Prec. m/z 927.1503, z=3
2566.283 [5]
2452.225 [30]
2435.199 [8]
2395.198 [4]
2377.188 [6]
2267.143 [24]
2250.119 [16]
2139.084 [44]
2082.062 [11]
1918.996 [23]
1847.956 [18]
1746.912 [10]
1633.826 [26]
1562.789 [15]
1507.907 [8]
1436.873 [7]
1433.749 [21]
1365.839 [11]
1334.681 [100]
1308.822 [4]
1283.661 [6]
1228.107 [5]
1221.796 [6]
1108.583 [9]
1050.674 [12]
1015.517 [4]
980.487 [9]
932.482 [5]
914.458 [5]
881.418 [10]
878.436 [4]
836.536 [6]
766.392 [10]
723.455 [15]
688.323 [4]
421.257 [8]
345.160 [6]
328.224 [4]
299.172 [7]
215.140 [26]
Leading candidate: TLLGQQGYATLAEVPEKVDMVDVFR
P(correct): 0.99
Formula: C124H199N31O39S
Theoretical neutral mass: 2778.4262 Da
Explained intensity: 81%
Bonds covered: 18 of 24
Protein: CoA-binding protein (HWQ14_19470, A0A7H8ULY1)
Location: 54-78
Species: Enterobacter cloacae
Measured neutral mass: 2778.429 Da
Stretches of unproven order: T1-L2, P15-E16, M20-D22, V23-R25
Assignments:
421.257: y3
766.392: y6
881.418: y7
980.487: y8
1108.583: y9
1334.681: y11
1433.749: y12
1562.789: y13
1633.826: y14
1746.912: y15
1847.956: y16
1918.996: y17
2082.062: y18
2139.084: y19
2267.143: y20
2395.198: y21
2452.225: y22
215.140: b2
328.224: b3
932.482: b9
2250.119: y20-NH3
2377.188: y21-H2O
2435.199: y22-NH3
1015.517: b10-H2O
299.172: int. LGQ

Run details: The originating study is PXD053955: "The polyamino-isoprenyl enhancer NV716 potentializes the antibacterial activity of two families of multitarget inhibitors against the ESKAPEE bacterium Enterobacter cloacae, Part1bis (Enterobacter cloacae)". Taxonomy: Enterobacter cloacae. Experimental condition: strain: ATCC 23355; material: cell lysate; extract: streptavidin enrichment of click-labelled proteins. Digest: trypsin. The measurements were made on Q Exactive Plus. Multiply charged fragments may be listed at their singly charged m/z, since the data were charge-deconvoluted.